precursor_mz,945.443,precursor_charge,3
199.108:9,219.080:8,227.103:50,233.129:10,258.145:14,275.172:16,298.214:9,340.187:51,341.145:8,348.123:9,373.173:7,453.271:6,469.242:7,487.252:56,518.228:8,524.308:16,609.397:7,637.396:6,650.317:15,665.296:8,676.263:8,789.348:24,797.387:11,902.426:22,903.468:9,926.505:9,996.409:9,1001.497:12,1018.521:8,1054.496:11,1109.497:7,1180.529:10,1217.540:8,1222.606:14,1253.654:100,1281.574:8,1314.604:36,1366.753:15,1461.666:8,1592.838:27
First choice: AM(+15.99)EAADALLVLGSDFPYEQFYPDGAK - almost certain
Theoretical neutral mass: 2833.3157 Da; Cleavages seen: 14 of 25; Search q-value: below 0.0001; Precursor neutral mass: 2833.307 Da
Interpreted peaks:
- 275.172: y3
- 487.252: y5
- 650.317: y6
- 797.387: y7
- 1054.496: y9
- 1217.540: y10
- 1314.604: y11
- 1461.666: y12
- 219.080: b2
- 348.123: b3
- 676.263: b7
- 789.348: b8
- 902.426: b9
- 1001.497: b10
- 258.145: y3-NH3
- 373.173: y4-NH3
- 469.242: y5-H2O
- 341.145: internal-PDGA
- 518.228: internal-PYEQ
- 665.296: internal-PYEQF
Probably co-isolated: LALPELPTEYFIQSLR (2+), giving b3 298.214, b5 524.308, b6 637.396, y7 926.505, y10 1253.654, y13 1592.838

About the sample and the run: Species sampled: Microbacterium sp. Recorded for this sample: strain: HG3. Proteins were subjected to digestion with trypsin. Instrument used: Q Exactive HF.